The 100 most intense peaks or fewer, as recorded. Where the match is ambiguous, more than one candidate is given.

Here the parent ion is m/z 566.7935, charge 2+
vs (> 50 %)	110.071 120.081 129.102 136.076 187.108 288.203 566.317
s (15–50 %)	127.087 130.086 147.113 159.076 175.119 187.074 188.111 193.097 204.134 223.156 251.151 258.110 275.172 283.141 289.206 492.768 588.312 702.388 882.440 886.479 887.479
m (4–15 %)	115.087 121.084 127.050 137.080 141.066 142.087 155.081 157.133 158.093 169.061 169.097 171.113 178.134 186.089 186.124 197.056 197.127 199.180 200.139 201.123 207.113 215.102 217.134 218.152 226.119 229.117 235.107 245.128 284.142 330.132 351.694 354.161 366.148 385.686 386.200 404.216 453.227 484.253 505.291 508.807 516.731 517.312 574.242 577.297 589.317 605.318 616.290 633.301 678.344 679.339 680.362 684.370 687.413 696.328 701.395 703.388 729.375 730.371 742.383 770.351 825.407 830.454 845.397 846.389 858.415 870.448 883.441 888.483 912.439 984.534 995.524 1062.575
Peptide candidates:
- HLCVYLEAGK | 99%
Calculated mass: 1131.5747 Da | Precursor error: -2.0 ppm | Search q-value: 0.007 | Measured neutral mass: 1131.572 Da
Explained peaks:
  110.071 imm(H)
  187.108 y2-NH3
  129.102 y1-H2O
  136.076 imm(Y)
  223.156 a2
  147.113 y1
  251.151 b2
  130.086 y1-NH3
  204.134 y2
  882.440 y8
  188.111 y2-NH3 isotope
  258.110 internal-EAG
  275.172 y3
  616.290 b5
  366.148 internal-CVY
  729.375 b6
  995.524 y9
  453.227 b4
  858.415 b7
  680.362 y6
  404.216 y4
  137.080 imm(Y) isotope
  730.371 b6 isotope
  354.161 b3
  386.200 y4-H2O
  186.124 y2-H2O
  883.441 y8 isotope

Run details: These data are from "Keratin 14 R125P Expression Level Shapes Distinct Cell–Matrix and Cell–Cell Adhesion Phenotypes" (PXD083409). Organism: Homo sapiens. Experimental condition: material: integrin adhesion complexes from keratinocytes; time: 72 h culture; extract: DTBP-crosslinked integrin adhesion complex isolation, in-gel trypsin digestion. The proteins underwent trypsin digestion. The instrument used was Q Exactive HF.